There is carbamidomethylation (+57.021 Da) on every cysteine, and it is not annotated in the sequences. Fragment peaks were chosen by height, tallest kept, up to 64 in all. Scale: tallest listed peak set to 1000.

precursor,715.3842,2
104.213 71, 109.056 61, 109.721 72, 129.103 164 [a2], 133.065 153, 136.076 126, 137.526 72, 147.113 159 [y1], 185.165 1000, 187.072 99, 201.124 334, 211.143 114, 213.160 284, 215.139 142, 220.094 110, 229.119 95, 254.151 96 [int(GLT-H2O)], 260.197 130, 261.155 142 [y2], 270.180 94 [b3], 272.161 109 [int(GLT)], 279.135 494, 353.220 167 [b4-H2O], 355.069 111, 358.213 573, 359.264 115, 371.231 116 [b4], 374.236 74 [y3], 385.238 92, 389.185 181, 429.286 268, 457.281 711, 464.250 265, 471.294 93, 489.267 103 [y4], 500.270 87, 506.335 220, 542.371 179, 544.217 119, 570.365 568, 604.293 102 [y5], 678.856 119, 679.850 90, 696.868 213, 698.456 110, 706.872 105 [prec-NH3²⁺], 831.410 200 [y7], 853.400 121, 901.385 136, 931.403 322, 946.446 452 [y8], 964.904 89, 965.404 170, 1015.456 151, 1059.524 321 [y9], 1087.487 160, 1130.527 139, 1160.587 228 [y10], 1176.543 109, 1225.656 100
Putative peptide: VGLTLDNIDDINK - secure, 99%
PTMs: none
Molecular formula: C61H104N16O23
Mass error: +5.5 ppm
Intensity explained: 23%
Cleavages seen: 9 of 12
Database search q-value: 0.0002
Organism: Saccharomyces cerevisiae
Observed mass: 1428.754 Da
Order not shown by the fragments: V1-L3, N7-I8

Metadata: Species sampled: Saccharomyces cerevisiae. Digestion enzyme: trypsin. The fragmentation method was HCD, and the measurements were made on Q Exactive.